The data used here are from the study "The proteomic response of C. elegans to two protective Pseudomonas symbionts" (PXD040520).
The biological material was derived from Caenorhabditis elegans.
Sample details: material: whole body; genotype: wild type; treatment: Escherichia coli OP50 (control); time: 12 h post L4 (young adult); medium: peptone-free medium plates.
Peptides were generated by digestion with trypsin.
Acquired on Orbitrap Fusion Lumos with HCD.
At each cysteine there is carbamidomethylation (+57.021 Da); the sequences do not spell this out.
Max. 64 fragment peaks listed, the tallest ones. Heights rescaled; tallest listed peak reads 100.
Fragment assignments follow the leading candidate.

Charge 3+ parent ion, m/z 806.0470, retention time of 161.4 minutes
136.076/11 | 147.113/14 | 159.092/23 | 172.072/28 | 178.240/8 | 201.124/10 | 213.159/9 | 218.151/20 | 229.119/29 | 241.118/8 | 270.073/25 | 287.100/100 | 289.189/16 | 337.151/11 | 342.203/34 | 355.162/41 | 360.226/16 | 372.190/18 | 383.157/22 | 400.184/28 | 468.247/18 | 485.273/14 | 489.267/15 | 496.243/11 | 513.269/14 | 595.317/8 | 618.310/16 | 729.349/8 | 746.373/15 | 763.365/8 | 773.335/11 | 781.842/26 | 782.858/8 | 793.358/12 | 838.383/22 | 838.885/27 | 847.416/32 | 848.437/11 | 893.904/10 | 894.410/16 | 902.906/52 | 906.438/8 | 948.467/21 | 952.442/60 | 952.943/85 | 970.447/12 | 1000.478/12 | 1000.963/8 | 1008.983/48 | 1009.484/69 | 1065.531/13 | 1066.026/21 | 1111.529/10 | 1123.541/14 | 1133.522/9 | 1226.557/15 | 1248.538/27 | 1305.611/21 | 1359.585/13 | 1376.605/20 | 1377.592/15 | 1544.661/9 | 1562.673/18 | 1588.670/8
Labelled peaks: imm. Y at 136.076; y1 at 147.113; imm. W at 159.092; b2 at 172.072; y2-NH3 at 201.124; int LV at 213.159; y2 at 218.151; int DL at 229.119; b3-NH3 at 270.073; b3 at 287.100; y3 at 289.189; int DLL at 342.203; y4 at 360.226; a4 at 372.190; b4-NH3 at 383.157; b4 at 400.184; a5 at 485.273; y5 at 489.267; b5-NH3 at 496.243; b5 at 513.269; b6-NH3 at 595.317; y6 at 618.310; y7-NH3 at 729.349; y7 at 746.373; y13-NH3++ at 773.335; y13++ at 781.842; y14++ at 838.383; y14++ isotope at 838.885; y8 at 847.416; y15-H2O++ at 893.904; y15-H2O++ isotope at 894.410; y15++ at 902.906; y9 at 948.467; y16++ at 952.442; y16++ isotope at 952.943; y17-NH3++ at 1000.478; y17++ at 1008.983; y17++ isotope at 1009.484; y18++ at 1065.531; y18++ isotope at 1066.026; y10 at 1111.529; y11 at 1248.538; b11 at 1305.611; y12-NH3 at 1359.585; y12 at 1376.605; y13-H2O at 1544.661; y13 at 1562.673
Likeliest peptide: GNDLLVEIWQDYTTQEEAAAK + a sodium ion in place of a proton (+21.982 Da) (site open) (prob. 0.90)
Protein match: Myosin-4 (unc-54, P02566) | Observed mass: 2415.119 Da